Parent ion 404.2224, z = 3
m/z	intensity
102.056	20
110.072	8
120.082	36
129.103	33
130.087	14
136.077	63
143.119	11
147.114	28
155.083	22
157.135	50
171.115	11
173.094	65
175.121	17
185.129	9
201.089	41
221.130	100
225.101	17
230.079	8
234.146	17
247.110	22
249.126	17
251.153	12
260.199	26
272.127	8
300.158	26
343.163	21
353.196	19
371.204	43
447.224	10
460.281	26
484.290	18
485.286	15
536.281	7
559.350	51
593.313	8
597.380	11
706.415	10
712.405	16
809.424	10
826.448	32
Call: AEAINDLIHSK [99%]
Molecular formula: C52H87N15O18 | Mass error: +8.3 ppm | Explained intensity: 41% | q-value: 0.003 | Order not fixed by the main ion series: A1-E2
Explained peaks:
102.056	20	imm. E
110.072	8	imm. H
120.082	36	n/a
129.103	33	y1-H2O
130.087	14	y1-NH3
136.077	63	n/a
143.119	11	n/a
147.114	28	y1
155.083	22	n/a
157.135	50	n/a
171.115	11	n/a
173.094	65	a2
175.121	17	n/a
185.129	9	n/a
201.089	41	b2
221.130	100	n/a
225.101	17	n/a
230.079	8	n/a
234.146	17	y2
247.110	22	n/a
249.126	17	n/a
251.153	12	n/a
260.199	26	n/a
272.127	8	b3
300.158	26	n/a
343.163	21	int(IND)
353.196	19	y3-H2O
371.204	43	y3
447.224	10	n/a
460.281	26	n/a
484.290	18	y4
485.286	15	n/a
536.281	7	n/a
559.350	51	n/a
593.313	8	n/a
597.380	11	y5
706.415	10	n/a
712.405	16	y6
809.424	10	y7-NH3
826.448	32	y7

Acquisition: enzyme=trypsin. Precursors were fragmented using HCD; instrument: Orbitrap Fusion Lumos.